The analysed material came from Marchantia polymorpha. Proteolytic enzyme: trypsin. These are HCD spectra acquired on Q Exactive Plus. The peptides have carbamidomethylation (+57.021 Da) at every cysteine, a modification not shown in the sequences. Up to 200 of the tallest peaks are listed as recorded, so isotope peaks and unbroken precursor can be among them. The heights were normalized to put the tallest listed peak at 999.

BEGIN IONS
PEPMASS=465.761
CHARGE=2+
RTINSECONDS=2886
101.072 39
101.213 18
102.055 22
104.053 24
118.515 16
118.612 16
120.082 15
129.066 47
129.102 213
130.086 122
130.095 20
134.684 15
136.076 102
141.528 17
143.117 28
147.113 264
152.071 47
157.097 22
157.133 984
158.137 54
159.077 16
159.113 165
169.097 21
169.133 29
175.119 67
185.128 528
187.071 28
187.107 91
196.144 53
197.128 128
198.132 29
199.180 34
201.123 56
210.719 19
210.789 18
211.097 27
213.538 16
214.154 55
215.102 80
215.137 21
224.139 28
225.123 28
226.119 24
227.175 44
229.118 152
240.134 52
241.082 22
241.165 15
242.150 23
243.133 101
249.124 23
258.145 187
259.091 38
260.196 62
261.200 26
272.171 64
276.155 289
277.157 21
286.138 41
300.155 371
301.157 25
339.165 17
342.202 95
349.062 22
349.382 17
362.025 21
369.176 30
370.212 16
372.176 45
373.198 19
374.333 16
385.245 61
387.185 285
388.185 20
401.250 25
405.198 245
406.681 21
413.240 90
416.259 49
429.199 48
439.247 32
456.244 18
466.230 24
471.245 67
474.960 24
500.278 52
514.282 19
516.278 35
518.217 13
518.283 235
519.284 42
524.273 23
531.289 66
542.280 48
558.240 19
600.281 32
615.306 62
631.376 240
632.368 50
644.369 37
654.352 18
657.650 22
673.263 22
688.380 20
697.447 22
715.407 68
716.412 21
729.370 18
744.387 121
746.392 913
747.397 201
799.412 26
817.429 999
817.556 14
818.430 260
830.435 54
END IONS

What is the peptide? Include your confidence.
IADLIEEK
Confidence: 0.99

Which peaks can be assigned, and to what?
817.43: y_7
157.13: a_2
746.39: y_6
185.13: b_2
300.16: b_3
276.16: y_2
387.19: y_3-H2O
147.11: y_1
818.43: y_7 iso1
405.20: y_3
518.28: y_4
129.10: y_1-H2O
747.40: y_6 iso1
258.15: y_2-H2O
229.12: int. DL
130.09: y_1-NH3
243.13: int. IE
342.20: int. DLI
413.24: b_4
471.25: int. DLIE
385.25: a_4
201.12: int. DL-CO
158.14: a_2 iso1
372.18: int. IEE
227.18: int. LI
519.28: y_4 iso1
259.09: int. EE
199.18: int. LI-CO
225.12: int. IE-H2O
187.07: int. AD
799.41: y_7-H2O
301.16: b_3 iso1
241.08: int. EE-H2O
102.06: imm. E
215.14: int. IE-CO
277.16: y_2 iso1
388.19: y_3-H2O iso1
729.37: y_6-NH3
159.08: int. AD-CO

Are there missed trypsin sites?
None present.